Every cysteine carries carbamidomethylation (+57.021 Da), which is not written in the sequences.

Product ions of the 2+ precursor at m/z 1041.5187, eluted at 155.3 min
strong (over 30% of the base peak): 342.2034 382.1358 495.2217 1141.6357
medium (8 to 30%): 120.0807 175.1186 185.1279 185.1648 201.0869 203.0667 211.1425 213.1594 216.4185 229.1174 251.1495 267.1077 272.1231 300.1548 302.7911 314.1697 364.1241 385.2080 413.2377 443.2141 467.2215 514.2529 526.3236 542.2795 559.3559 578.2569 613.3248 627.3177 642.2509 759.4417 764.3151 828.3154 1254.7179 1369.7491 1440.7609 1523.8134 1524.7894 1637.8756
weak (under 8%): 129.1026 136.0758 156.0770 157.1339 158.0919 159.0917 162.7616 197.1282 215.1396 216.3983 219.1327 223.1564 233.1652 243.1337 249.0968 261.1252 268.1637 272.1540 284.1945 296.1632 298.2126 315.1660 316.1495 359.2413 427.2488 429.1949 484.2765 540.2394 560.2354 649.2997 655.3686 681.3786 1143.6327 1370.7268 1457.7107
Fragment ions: y1-NH3 at 158.0919, W immonium at 159.0917, y1 at 175.1186, int(IAL) at 298.2126, int(ADL) at 300.1548, y3 at 359.2413, b3-H2O at 364.1241, b3 at 382.1358, a4 at 467.2215, b4 at 495.2217, y5 at 559.3559, b5-CH4SO at 578.2569, b5 at 642.2509, y7 at 759.4417, b7-CH4SO at 764.3151, b7 at 828.3154, y10 at 1141.6357, y11 at 1254.7179, y12 at 1369.7491, y13 at 1440.7609, y14-CH4SO at 1523.8134
Proposed sequence: DEHLM(ox)ADLPWVAESIALR
Confidence in the match: 0.99
Modified residues: oxidation on M5 | Elemental formula: C92H144N24O29S | Monoisotopic mass: 2081.0252 Da | Precursor mass error: -1.1 ppm

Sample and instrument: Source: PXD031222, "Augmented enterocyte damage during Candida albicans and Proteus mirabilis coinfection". Species listed for the study: Candida albicans and Proteus mirabilis HI4320. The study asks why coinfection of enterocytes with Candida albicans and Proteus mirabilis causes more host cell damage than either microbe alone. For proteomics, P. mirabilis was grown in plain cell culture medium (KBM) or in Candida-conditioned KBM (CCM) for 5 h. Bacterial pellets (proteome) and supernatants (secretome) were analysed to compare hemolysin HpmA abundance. Recorded for this sample: strain: HI4320; medium: KBM cell culture medium; treatment: none (unconditioned medium); time: 5 h. Proteolysis was carried out with trypsin. Instrument of acquisition: Q Exactive HF.